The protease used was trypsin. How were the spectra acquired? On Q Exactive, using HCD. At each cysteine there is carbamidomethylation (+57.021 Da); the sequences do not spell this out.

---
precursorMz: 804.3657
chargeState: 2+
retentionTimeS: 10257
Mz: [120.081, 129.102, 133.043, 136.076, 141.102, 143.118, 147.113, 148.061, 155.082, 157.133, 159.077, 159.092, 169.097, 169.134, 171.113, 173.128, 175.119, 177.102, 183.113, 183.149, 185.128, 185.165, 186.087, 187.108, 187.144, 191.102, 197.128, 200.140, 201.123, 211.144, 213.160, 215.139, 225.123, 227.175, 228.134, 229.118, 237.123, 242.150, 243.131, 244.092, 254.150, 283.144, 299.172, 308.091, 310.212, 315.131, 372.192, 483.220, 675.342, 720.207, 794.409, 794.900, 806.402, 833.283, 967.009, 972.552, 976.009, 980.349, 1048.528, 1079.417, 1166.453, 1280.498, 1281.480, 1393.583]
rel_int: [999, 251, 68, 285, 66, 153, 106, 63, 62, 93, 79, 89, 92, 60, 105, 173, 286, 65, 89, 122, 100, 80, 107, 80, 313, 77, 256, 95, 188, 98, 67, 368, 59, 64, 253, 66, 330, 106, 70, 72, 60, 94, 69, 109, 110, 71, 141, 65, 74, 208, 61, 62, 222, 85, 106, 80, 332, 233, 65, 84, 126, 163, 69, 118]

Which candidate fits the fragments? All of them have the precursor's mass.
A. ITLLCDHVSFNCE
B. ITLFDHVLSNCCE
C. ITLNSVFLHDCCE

C

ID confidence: confident, 99%
Matched peaks: imm(F) (120.081), imm(C(cam)) (133.043), y1 (148.061), a2 (187.144), b2-H2O (197.128), b2 (215.139), y2 (308.091), b3-H2O (310.212), y5 (720.207), y6 (833.283), y7 (980.349), y8 (1079.417), y9 (1166.453), y10 (1280.498), y11 (1393.583)